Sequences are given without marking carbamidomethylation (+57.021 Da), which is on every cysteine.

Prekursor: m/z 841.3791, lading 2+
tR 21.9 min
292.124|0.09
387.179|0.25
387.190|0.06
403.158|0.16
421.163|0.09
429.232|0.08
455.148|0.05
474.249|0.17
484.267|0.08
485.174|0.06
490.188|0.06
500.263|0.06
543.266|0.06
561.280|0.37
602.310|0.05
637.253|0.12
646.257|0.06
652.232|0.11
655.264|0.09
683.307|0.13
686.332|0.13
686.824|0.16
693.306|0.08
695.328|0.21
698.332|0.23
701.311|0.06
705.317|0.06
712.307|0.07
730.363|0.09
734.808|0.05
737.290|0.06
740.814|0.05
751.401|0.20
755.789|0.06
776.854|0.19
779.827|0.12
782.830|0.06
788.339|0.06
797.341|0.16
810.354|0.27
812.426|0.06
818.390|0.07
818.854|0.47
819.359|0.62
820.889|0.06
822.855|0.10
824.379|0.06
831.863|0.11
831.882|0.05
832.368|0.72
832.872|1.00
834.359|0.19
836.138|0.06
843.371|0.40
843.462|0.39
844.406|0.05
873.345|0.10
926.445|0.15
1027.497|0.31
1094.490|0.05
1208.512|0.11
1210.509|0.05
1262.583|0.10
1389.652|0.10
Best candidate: EYQSFTDLHSPTEK
Confidence: secure, 99%
Also possible: nothing close
Mass error: -11.6 ppm; Cleavages seen: 8 of 13; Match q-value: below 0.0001; Measured neutral mass: 1680.744 Da; Order not fixed by the main ion series: S4-F5, D7-L8, P11-K14
Fragment annotation:
int YQ: 292.12
b3-H2O: 403.16
b3: 421.16
y4: 474.25
b4-H2O: 490.19
y5-H2O: 543.27
y5: 561.28
b5-H2O: 637.25
b5: 655.26
y12-H2O^2+: 686.33
y12-NH3^2+: 686.82
y12^2+: 695.33
y6: 698.33
y13^2+: 776.85
precursor-H2O^2+: 832.37
precursor-NH3^2+: 832.87
y8: 926.45
y9: 1027.50
b10: 1208.51
y12: 1389.65

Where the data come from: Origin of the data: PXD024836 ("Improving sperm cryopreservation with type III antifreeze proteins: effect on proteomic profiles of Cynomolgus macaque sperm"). Experimental condition: organism: Macaca fascicularis; material: sperm. The peptides come from proteins digested with trypsin. MS/MS acquired on timsTOF Pro.